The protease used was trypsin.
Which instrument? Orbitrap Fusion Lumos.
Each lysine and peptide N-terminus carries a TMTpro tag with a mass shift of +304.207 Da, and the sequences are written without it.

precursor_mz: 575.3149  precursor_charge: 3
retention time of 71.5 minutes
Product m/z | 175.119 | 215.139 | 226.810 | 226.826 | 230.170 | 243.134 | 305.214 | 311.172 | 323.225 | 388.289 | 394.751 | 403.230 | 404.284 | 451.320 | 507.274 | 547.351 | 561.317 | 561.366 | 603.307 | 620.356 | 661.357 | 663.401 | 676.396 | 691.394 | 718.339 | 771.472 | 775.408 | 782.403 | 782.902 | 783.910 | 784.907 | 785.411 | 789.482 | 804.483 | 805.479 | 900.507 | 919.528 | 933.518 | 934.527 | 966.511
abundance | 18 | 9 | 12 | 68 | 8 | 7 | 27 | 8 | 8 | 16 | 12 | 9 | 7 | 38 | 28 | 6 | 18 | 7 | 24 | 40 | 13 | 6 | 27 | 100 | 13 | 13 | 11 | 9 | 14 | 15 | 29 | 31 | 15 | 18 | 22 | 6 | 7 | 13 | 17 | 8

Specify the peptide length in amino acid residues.
12 amino acid residues.

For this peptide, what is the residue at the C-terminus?
Arginine (R)

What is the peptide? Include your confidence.
1) VLRDFADAELDR 99%

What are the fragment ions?
175.12 = y1; 305.21 = cleaved tag; 394.75 = b4²⁺; 403.23 = y3; 404.28 = b1; 561.32 = b7²⁺; 603.31 = y5; 661.36 = b9²⁺; 718.34 = y6; 771.47 = b4-NH3; 775.41 = b11²⁺

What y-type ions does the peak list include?
y1, y3, y5 and y6.

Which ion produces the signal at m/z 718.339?
m/z: 718.339 | Ion: y6 | Description: the last 6 residues (DAELDR), charge 1+

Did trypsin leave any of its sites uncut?
missed=1; after R3.